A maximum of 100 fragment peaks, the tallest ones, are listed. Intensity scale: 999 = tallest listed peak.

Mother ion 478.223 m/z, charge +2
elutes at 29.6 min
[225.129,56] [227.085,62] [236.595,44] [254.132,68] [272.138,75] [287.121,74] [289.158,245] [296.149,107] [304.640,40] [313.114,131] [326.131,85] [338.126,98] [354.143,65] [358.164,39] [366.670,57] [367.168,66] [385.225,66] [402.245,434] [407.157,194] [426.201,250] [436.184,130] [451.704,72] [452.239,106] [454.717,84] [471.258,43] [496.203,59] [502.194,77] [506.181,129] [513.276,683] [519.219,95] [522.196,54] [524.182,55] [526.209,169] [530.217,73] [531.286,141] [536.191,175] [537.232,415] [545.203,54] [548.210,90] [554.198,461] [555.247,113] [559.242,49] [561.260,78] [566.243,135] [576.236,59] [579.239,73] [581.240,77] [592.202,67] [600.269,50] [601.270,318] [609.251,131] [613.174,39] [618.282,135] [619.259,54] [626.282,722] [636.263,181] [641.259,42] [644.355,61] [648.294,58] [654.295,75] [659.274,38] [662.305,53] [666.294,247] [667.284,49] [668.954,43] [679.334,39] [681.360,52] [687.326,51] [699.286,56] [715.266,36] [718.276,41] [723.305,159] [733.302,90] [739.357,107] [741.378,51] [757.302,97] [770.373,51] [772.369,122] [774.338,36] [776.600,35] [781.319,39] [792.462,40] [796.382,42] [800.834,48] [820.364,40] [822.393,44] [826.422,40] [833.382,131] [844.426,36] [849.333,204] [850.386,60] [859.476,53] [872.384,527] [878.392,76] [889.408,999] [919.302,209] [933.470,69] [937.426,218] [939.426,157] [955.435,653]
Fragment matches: 272.138 [y2-NH3] | 289.158 [y2] | 304.640 [y5-H2O++] | 338.126 [internal IAE[Cation:Al]] | 385.225 [y3-NH3] | 402.245 [y3] | 426.201 [y7-NH3++] | 536.191 [b5-H2O] | 537.232 [y4-H2O] | 554.198 [b5] | 555.247 [y4] | 609.251 [y5-NH3] | 626.282 [y5] | 667.284 [b6] | 739.357 [y6] | 781.319 [b7] | 850.386 [y7-H2O] | 955.435 [parent]
Peptide candidates:
1. SEIAELNR plus an aluminium ion in place of three protons (+23.958 Da), site not determined - 0.90
Protein: Keratin, type II cytoskeletal 4 (KRT4, P19013)
Protein positions: 353-360
Taxon: Homo sapiens
Measured neutral mass: 954.431 Da

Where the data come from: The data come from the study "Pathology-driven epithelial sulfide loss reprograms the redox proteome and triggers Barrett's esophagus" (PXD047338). Source species: Homo sapiens. The study examines protein persulfidation and total proteome changes in esophageal epithelium across healthy squamous, reflux-exposed (GERD) and metaplastic (Barrett's esophagus) tissue from patients. Experimental models altering hydrogen sulfide levels are also used. Recorded for this sample: material: esophageal biopsy. The digesting enzyme was trypsin. For these measurements the instrument was timsTOF Pro 2.